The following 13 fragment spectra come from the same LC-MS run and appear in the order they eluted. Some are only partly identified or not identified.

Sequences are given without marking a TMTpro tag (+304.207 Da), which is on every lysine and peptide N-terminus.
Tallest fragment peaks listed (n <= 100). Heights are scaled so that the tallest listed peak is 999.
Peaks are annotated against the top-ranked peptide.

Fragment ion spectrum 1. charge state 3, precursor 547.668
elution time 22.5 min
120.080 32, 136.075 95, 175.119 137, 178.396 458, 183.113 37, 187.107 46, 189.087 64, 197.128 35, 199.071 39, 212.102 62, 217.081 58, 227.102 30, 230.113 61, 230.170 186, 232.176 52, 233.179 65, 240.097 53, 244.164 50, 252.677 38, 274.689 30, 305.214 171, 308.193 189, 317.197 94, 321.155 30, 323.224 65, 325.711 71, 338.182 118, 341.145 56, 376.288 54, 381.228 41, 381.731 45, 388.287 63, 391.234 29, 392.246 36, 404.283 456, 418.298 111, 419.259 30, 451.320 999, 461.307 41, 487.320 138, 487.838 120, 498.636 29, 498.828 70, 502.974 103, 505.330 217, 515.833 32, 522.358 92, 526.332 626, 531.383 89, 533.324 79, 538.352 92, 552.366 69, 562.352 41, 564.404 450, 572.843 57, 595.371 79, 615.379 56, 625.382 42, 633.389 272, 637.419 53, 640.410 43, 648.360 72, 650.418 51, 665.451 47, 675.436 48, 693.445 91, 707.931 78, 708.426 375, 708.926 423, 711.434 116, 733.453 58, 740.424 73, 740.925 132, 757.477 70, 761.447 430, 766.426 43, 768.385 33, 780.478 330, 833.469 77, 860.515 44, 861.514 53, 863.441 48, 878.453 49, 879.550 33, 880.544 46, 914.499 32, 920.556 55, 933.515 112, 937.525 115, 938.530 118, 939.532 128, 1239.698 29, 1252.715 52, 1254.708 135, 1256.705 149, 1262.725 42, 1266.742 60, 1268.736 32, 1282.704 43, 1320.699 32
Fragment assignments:
whole tag	305.214
a1	376.288
b1	404.283
y1	451.320
b2-H2O	487.320
b2	505.330
y2	564.404
b3-H2O	615.379
b3	633.389
y3-H2O	675.436
y3	693.445
a4	733.453
b4	761.447
y4	780.478
b5	860.515
b5 iso1	861.514
y5	879.550
Suggested sequence: VTQQVSELK selected as M+1 [99%]
Chemical formula: C60[13C]14H128N14[15N]4O22; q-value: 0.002; Species: Saccharomyces cerevisiae; Precursor neutral mass: 1639.982 Da (M+1 peak); Order not shown by the fragments: none

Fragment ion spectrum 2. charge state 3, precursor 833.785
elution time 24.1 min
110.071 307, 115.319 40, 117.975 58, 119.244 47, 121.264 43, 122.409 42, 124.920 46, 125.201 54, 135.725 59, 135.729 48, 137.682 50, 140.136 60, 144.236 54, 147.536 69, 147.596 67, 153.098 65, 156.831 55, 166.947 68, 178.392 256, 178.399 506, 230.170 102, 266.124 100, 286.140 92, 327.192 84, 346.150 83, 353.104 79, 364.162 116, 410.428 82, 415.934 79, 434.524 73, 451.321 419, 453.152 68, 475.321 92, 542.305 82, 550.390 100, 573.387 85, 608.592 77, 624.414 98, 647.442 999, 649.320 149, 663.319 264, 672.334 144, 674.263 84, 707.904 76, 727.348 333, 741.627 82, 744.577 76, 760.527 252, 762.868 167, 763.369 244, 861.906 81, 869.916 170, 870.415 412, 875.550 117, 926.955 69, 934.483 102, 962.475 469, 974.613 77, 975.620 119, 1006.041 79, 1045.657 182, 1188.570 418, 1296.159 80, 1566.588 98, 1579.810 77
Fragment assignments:
Imm-H	110.071
HQ internal	266.124
AVD internal	286.140
PEH-H2O internal	346.150
PEH internal	364.162
y1	451.321
y2	550.390
y3	647.442
b9²⁺	663.319
b10²⁺	727.348
y4	760.527
b11²⁺	762.868
b11²⁺ iso1	763.369
b13²⁺	869.916
b13²⁺ iso1	870.415
y5	875.550
a6	934.483
b6	962.475
y6	974.613
y6 iso1	975.620
y7	1045.657
b8	1188.570
Suggested sequence: VNEGEEPEHQAVDIPVK selected as M+1 [99%]
Chemical formula: C97[13C]14H178N24[15N]4O36; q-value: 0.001; Species: Saccharomyces cerevisiae; Precursor neutral mass: 2498.333 Da (M+1 peak); Order not shown by the fragments: V1-E6, P7-E8

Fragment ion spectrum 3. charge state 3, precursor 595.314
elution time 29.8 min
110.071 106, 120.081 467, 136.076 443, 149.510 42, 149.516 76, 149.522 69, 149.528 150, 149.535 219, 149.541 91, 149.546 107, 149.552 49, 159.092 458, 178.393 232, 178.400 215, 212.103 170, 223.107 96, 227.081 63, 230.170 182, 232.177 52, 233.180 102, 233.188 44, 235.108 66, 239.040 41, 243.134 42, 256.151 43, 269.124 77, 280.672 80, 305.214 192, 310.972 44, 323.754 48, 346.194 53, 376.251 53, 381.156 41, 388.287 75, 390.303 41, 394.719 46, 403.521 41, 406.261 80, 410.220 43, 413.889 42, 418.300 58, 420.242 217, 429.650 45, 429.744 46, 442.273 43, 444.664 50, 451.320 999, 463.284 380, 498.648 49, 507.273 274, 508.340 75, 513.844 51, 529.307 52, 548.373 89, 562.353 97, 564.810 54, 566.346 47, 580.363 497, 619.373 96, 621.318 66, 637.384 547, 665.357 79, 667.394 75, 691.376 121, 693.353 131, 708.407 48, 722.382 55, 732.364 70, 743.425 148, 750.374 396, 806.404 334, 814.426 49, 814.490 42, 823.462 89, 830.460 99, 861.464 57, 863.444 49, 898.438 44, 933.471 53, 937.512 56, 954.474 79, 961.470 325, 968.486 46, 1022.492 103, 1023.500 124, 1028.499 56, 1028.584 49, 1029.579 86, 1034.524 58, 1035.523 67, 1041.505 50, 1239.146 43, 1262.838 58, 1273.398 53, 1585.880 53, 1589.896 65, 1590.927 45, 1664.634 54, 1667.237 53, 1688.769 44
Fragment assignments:
Imm-F	120.081
Imm-Y	136.076
whole tag	305.214
b1	406.261
y1	451.320
b2	463.284
y2-H2O	562.353
y2	580.363
b4	691.376
y3	743.425
b5	806.404
y4	830.460
b7-H2O	1022.492
b7-H2O iso1	1023.500
Suggested sequence: TGPMDFSYEK selected as M+1 [99%]
Chemical formula: C68[13C]14H125N13[15N]4O24S; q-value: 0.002; Species: Saccharomyces cerevisiae; Precursor neutral mass: 1782.920 Da (M+1 peak); Order not shown by the fragments: P3-M4

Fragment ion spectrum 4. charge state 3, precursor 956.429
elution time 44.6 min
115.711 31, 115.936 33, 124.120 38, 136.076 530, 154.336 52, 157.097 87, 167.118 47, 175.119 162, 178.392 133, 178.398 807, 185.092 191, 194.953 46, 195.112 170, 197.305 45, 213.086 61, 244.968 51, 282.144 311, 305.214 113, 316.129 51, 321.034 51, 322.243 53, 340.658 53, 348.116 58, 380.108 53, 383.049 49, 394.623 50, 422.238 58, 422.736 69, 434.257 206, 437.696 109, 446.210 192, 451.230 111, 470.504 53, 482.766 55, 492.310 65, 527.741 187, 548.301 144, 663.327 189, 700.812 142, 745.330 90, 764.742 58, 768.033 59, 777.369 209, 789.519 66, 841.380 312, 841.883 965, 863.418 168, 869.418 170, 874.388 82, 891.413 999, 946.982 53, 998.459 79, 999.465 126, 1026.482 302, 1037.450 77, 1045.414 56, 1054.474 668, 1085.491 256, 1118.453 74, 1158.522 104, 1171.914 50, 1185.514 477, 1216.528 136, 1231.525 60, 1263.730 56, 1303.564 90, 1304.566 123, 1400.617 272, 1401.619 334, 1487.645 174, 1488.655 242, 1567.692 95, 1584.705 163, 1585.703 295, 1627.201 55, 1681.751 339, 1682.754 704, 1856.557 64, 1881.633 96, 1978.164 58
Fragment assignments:
Imm-Y	136.076
PS-CO internal	157.097
PP-CO internal	167.118
y1	175.119
PS internal	185.092
PP internal	195.112
PPS internal	282.144
whole tag	305.214
b1	434.257
y3	451.230
b2	548.301
b3	663.327
y12²⁺	700.812
b4	777.369
y15²⁺	841.380
y15²⁺ iso1	841.883
a5	863.418
y7	869.418
b5-NH3	874.388
b5	891.413
y8	998.459
y8 iso1	999.465
a6	1026.482
b6-NH3	1037.450
b6	1054.474
y9	1085.491
b7	1185.514
y10	1216.528
y11	1303.564
y11 iso1	1304.566
y12	1400.617
y12 iso1	1401.619
y13	1487.645
y13 iso1	1488.655
y14	1584.705
y14 iso1	1585.703
y15	1681.751
y15 iso1	1682.754
Suggested sequence: ENDNNYMPPSPSMSESSMIFER selected as M+1 [99%]
Chemical formula: C114[13C]7H185N29[15N]2O43S3; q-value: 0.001; Species: Saccharomyces cerevisiae; Precursor neutral mass: 2866.265 Da (M+1 peak); Order not shown by the fragments: S16-I19, F20-E21

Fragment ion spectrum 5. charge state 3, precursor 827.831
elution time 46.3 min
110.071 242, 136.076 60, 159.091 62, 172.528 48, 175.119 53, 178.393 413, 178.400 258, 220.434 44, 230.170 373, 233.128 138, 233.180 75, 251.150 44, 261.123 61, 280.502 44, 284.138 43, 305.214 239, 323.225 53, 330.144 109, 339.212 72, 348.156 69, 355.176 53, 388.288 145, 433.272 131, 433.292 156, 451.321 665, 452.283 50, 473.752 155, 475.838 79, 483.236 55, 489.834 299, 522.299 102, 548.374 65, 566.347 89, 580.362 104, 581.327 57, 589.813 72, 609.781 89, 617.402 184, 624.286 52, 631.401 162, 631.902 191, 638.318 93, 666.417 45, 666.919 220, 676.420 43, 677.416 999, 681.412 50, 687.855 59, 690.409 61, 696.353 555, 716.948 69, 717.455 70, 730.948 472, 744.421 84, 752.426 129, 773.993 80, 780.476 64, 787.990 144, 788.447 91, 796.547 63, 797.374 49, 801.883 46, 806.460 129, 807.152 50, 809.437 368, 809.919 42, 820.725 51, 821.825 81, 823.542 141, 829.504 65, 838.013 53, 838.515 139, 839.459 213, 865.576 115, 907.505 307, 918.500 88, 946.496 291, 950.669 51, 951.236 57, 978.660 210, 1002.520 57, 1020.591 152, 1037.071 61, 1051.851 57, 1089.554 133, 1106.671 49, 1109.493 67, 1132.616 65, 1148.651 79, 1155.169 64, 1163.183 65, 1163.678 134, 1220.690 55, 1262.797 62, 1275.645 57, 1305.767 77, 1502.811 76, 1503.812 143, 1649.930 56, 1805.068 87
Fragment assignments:
Imm-W	159.091
whole tag	305.214
y3²⁺	339.212
PWA internal	355.176
b1	433.272
b2²⁺	433.292
y1	451.321
PWAQ internal	483.236
b3²⁺	489.834
y2	580.362
b5²⁺	631.401
b5²⁺ iso1	631.902
b6²⁺	666.919
y3	677.416
b7²⁺	730.948
y4-H2O	788.447
y4	806.460
precursor-NH3³⁺	821.825
b9-NH3²⁺	829.504
b9²⁺	838.013
b9²⁺ iso1	838.515
b2	865.576
y5	907.505
a3	950.669
b3	978.660
y6	1020.591
y7	1148.651
y10	1502.811
y10 iso1	1503.812
Suggested sequence: QKLPWAQLTEPEK selected as M+1 [99%]
Chemical formula: C96[13C]21H189N21[15N]6O30; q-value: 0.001; Species: Saccharomyces cerevisiae; Precursor neutral mass: 2480.471 Da (M+1 peak); Order not shown by the fragments: P4-W5

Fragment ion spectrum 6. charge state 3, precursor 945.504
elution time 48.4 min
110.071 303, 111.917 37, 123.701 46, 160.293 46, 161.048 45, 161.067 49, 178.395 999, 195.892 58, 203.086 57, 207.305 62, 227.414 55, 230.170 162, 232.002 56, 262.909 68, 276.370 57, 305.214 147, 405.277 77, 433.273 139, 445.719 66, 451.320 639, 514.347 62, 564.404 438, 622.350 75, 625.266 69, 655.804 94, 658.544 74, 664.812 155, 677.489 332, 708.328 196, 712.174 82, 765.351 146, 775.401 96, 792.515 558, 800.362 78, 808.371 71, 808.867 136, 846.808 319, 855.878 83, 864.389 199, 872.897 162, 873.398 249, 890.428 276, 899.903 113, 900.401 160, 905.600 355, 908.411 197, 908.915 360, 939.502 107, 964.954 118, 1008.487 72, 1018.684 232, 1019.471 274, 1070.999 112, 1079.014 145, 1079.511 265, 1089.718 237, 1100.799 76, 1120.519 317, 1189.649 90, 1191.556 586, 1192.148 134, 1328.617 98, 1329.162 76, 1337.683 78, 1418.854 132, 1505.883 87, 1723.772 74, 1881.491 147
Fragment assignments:
Imm-H	110.071
whole tag	305.214
a1	405.277
b1	433.273
y1	451.320
y2	564.404
b9-H2O²⁺	655.804
b9²⁺	664.812
y3	677.489
b10²⁺	708.328
b11²⁺	765.351
b4	775.401
y4	792.515
b12²⁺	808.867
b13-NH3²⁺	864.389
b13²⁺	872.897
b5-NH3	873.398
b5	890.428
b14-NH3²⁺	899.903
b14-NH3²⁺ iso1	900.401
y5	905.600
b14²⁺	908.411
b14²⁺ iso1	908.915
precursor-NH3³⁺	939.502
b15²⁺	964.954
y6	1018.684
b6	1019.471
b17²⁺	1079.014
b17²⁺ iso1	1079.511
y7	1089.718
b7	1120.519
b8	1191.556
b9	1328.617
y10	1418.854
y11	1505.883
Suggested sequence: QNNNDETAHSNSQALLDLLK selected as M+1 [99%]
Chemical formula: C107[13C]14H199N31[15N]4O42; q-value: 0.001; Species: Saccharomyces cerevisiae; Precursor neutral mass: 2833.490 Da (M+1 peak); Order not shown by the fragments: none

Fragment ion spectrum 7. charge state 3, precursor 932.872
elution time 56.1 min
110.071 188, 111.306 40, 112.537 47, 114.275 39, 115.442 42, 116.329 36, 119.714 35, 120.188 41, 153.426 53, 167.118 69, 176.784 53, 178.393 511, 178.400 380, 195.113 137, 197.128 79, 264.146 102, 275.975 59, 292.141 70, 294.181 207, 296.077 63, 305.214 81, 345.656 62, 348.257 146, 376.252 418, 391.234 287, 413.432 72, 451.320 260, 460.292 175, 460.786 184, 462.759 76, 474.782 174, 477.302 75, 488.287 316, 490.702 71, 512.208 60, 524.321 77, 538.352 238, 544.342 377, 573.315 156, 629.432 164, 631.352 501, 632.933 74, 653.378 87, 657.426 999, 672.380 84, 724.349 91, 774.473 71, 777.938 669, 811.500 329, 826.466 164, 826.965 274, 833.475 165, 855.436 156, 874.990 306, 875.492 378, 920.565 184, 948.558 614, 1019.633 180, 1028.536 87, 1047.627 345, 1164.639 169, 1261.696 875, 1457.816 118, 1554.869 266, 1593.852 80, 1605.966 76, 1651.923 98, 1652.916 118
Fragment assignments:
Imm-H	110.071
PP-CO internal	167.118
PP internal	195.113
VP internal	197.128
PGH internal	292.141
VPP internal	294.181
whole tag	305.214
a1	348.257
b1	376.252
VPPP internal	391.234
y1	451.320
b7²⁺	474.782
PPPPV internal	488.287
b8²⁺	524.321
y2	538.352
b3	544.342
PALPGH internal	573.315
a4	629.432
y9²⁺	631.352
y3	653.378
b4	657.426
y12²⁺	777.938
b6	811.500
y13²⁺	826.466
y13²⁺ iso1	826.965
y5	855.436
y14²⁺	874.990
y14²⁺ iso1	875.492
a7	920.565
b7	948.558
a8	1019.633
b8	1047.627
y8	1164.639
y9	1261.696
y11	1457.816
y12	1554.869
y13	1651.923
y13 iso1	1652.916
Suggested sequence: APALPGHVPPPPVPPVLSDDSK selected as M+1 [99%]
Chemical formula: C117[13C]14H209N27[15N]4O35; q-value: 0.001; Species: Saccharomyces cerevisiae; Precursor neutral mass: 2795.594 Da (M+1 peak); Order not shown by the fragments: P2-A3, P5-G6, P12-V13, P15-L17, S18-D19

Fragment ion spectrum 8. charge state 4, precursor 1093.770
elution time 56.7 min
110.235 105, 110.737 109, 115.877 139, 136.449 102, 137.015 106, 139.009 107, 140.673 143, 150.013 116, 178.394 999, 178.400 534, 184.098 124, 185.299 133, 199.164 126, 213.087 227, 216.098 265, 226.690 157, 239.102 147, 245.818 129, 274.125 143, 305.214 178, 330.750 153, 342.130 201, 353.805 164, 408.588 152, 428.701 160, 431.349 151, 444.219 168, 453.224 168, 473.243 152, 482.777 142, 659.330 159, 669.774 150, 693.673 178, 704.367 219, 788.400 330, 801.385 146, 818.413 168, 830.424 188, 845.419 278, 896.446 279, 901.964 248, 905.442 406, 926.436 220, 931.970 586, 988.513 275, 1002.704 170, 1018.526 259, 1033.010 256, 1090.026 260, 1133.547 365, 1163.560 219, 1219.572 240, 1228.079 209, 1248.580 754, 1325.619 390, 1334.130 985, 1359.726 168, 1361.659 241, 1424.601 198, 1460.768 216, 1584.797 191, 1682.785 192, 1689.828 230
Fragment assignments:
PD internal	213.087
NT internal	216.098
whole tag	305.214
PDE internal	342.130
b4	704.367
y11²⁺	788.400
b5-NH3	801.385
b5	818.413
y12²⁺	845.419
y13²⁺	901.964
b6	905.442
b7	1018.526
y15²⁺	1033.010
y16²⁺	1090.026
b8	1133.547
y17²⁺	1163.560
y18-NH3²⁺	1219.572
y18²⁺	1228.079
b9	1248.580
y20-NH3²⁺	1325.619
y20²⁺	1334.130
y9	1359.726
b10	1361.659
y10	1460.768
y12	1689.828
Suggested sequence: GNNNNSIDDINTQPDEFNDFLNDTSNSFDTTRK selected as M+1 [98%]
Chemical formula: C171[13C]14H282N48[15N]4O70; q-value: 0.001; Species: Saccharomyces cerevisiae; Precursor neutral mass: 4371.051 Da (M+1 peak); Order not shown by the fragments: G1-N4, N11-Q13, P14-D15, D19-F20, S25-K33

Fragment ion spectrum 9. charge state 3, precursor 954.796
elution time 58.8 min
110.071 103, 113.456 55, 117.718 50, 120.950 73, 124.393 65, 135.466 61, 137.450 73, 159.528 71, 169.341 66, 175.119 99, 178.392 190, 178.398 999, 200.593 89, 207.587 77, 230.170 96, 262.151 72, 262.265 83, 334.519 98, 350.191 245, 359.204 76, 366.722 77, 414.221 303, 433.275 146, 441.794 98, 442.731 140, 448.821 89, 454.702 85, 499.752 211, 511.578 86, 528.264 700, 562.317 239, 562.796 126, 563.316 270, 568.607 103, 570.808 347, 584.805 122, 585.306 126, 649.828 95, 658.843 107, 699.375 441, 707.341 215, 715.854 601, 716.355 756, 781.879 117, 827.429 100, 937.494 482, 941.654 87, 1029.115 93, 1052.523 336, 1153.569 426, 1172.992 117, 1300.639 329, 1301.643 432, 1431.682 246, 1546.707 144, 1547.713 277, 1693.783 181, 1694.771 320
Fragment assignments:
Imm-H	110.071
y1	175.119
y2	262.151
b3²⁺	350.191
b4²⁺	414.221
b1	433.275
b5²⁺	442.731
b6²⁺	499.752
b7²⁺	528.264
b2	562.317
y5	563.316
b8²⁺	584.805
b8²⁺ iso1	585.306
b9-NH3²⁺	649.828
b3	699.375
b10-NH3²⁺	707.341
b10²⁺	715.854
b10²⁺ iso1	716.355
b4	827.429
y9	937.494
y10	1052.523
y11	1153.569
y12	1300.639
y12 iso1	1301.643
y13	1431.682
y14	1546.707
y14 iso1	1547.713
y15	1693.783
Suggested sequence: QEHQGNGLFDMFTDSSSISTLSR selected as M+1 [99%]
Chemical formula: C115[13C]7H190N32[15N]2O43S; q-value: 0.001; Species: Saccharomyces cerevisiae; Precursor neutral mass: 2861.366 Da (M+1 peak); Order not shown by the fragments: S15-I18, S19-L21

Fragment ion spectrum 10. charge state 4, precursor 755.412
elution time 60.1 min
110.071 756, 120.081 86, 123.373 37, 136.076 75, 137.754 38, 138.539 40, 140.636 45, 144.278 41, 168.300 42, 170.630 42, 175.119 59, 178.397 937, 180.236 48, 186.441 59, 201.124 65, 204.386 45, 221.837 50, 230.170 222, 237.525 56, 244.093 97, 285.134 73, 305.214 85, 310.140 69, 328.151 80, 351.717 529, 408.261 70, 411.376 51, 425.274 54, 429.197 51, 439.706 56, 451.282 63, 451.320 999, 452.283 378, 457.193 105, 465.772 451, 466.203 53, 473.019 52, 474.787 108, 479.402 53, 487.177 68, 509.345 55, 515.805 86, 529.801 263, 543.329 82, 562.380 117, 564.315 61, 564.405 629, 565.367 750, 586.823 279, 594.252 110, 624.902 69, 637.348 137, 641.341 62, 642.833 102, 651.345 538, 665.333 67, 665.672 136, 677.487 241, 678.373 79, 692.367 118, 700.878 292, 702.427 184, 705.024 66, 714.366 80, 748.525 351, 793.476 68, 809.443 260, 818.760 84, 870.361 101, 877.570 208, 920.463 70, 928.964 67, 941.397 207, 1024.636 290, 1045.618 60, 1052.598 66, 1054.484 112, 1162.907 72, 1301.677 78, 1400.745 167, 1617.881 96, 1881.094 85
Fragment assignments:
Imm-H	110.071
Imm-F	120.081
DQ internal	244.093
HF internal	285.134
whole tag	305.214
PET-H2O internal	310.140
PET internal	328.151
b3²⁺	351.717
b4²⁺	408.261
y1	451.320
b1	452.283
PETE internal	457.193
b5²⁺	465.772
DQNE internal	487.177
b6²⁺	529.801
y2	564.405
b2	565.367
b7²⁺	586.823
PETEH internal	594.252
b8-NH3²⁺	642.833
b8²⁺	651.345
b14³⁺	665.333
b14³⁺ iso1	665.672
y3	677.487
b9-NH3²⁺	692.367
b9²⁺	700.878
b3	702.427
b15³⁺	714.366
y4	748.525
y11²⁺	809.443
y5	877.570
b13-NH3²⁺	920.463
b13²⁺	928.964
y6	1024.636
b8	1301.677
b9	1400.745
y11	1617.881
Suggested sequence: FIHLDQNEVPETEHFEAIIK selected as M+1 [99%]
Chemical formula: C126[13C]14H215N29[15N]4O40; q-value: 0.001; Species: Saccharomyces cerevisiae; Precursor neutral mass: 3017.619 Da (M+1 peak); Order not shown by the fragments: P10-E13

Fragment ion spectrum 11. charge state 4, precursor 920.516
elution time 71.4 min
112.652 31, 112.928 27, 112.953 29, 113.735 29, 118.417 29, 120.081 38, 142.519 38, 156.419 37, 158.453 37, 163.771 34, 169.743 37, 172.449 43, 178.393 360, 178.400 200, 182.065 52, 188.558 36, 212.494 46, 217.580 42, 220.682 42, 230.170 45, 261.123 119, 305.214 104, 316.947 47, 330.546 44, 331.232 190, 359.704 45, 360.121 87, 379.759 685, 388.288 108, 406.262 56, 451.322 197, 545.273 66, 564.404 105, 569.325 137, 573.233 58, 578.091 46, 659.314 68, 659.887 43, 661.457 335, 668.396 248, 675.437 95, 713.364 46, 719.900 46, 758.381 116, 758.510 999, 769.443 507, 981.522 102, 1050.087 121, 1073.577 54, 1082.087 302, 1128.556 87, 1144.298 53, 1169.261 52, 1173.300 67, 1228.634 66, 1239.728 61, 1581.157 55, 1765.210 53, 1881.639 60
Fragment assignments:
Imm-F	120.081
PY internal	261.123
whole tag	305.214
y3²⁺	331.232
PDM(+15.99) internal	360.121
y4²⁺	379.759
b1	406.262
y1	451.322
PYVNA internal	545.273
y2	564.404
b2	569.325
PDM(+15.99)VN internal	573.233
PYVNAN internal	659.314
y3	661.457
b3	668.396
ELK internal	675.437
y4	758.510
b4	769.443
b6	981.522
b13-NH3²⁺	1073.577
b13²⁺	1082.087
b7	1128.556
Suggested sequence: TYVTPDM(+15.99)VNFELKPYVNANVPPLK selected as M+1 [70%]; alternatively TYVTPDM(+15.99)VNFELKPYVNAN(+0.98)VPPLK [10%]; alternatively TYVTPDM(+15.99)VNFELKPYVN(+0.98)ANVPPLK [5%]
A deamidated peptide is hard to tell from a heavier isotope of the unmodified one.
Species: Saccharomyces cerevisiae; Precursor neutral mass: 3678.035 Da (M+1 peak)

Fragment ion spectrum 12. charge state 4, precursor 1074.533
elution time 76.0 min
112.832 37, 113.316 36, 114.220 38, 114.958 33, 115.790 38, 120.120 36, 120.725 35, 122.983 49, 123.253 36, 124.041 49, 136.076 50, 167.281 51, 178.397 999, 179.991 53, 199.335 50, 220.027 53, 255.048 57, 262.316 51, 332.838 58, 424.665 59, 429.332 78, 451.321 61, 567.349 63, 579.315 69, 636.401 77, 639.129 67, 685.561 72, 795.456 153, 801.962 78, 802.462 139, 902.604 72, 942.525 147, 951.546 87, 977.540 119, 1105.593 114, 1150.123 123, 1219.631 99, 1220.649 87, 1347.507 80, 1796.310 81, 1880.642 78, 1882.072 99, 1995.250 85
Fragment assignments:
Imm-Y	136.076
y1	451.321
b2	567.349
y3	636.401
b4	795.456
y12²⁺	801.962
y12²⁺ iso1	802.462
b5	942.525
y6	951.546
y15²⁺	977.540
b6	1105.593
y18²⁺	1150.123
b8	1219.631
Suggested sequence: YVLDFYGGPDDEN(+0.98)GM(+15.99)PTFHVDVRPALDSLDNAK selected as M+2 [75%]; alternatively YVLDFYGGPDDENGM(+15.99)PTFHVDVRPALDSLDNAK selected as M+3 [15%]
A deamidated peptide is hard to tell from a heavier isotope of the unmodified one.
Species: Saccharomyces cerevisiae; Precursor neutral mass: 4294.103 Da (M+2 peak)

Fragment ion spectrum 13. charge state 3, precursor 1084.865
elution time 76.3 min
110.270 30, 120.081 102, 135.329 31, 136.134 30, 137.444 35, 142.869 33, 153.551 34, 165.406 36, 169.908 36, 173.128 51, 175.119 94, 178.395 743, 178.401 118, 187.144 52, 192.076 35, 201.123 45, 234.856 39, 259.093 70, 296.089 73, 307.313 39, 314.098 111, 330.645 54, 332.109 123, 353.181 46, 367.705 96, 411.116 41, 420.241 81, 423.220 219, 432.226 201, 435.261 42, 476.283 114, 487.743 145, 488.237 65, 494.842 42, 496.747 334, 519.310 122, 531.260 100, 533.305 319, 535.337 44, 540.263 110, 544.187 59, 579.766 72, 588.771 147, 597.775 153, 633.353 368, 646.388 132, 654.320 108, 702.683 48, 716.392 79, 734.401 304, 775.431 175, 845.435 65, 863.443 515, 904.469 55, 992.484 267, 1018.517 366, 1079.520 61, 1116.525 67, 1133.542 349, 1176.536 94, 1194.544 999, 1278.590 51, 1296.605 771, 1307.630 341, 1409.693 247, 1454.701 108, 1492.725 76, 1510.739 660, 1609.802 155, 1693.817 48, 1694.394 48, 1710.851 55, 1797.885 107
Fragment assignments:
Imm-F	120.081
TV-CO internal	173.128
y1	175.119
TV internal	201.123
EE internal	259.093
ESD-H2O internal	314.098
ESD internal	332.109
b1	420.241
y4	476.283
b2	519.310
y5	533.305
b3	633.353
y6	646.388
b4-H2O	716.392
b4	734.401
y7	775.431
b5-H2O	845.435
b5	863.443
y8	904.469
b6	992.484
y9	1018.517
b7	1079.520
y10-NH3	1116.525
y10	1133.542
b8-H2O	1176.536
b8	1194.544
y11-H2O	1278.590
y11	1296.605
b9	1307.630
y12	1409.693
b10	1454.701
y13-H2O	1492.725
y13	1510.739
y14	1609.802
y15-NH3	1693.817
y15	1710.851
y16	1797.885
Suggested sequence: DVNTEESDLFSTVTLYDNEEIGSLTR selected as M+1 [99%]
Chemical formula: C133[13C]7H220N32[15N]2O54; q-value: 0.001; Species: Saccharomyces cerevisiae; Precursor neutral mass: 3251.573 Da (M+1 peak); Order not shown by the fragments: S23-T25

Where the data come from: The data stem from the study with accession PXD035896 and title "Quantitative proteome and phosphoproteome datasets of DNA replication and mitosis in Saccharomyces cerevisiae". The sample was prepared from Saccharomyces cerevisiae. Experimental condition: strain: W303; material: cells; genotype: wild type; medium: YEPD (yeast extract, peptone, glucose); method: TMT isobaric labelling. enzyme=trypsin. Fragment ions were generated by HCD.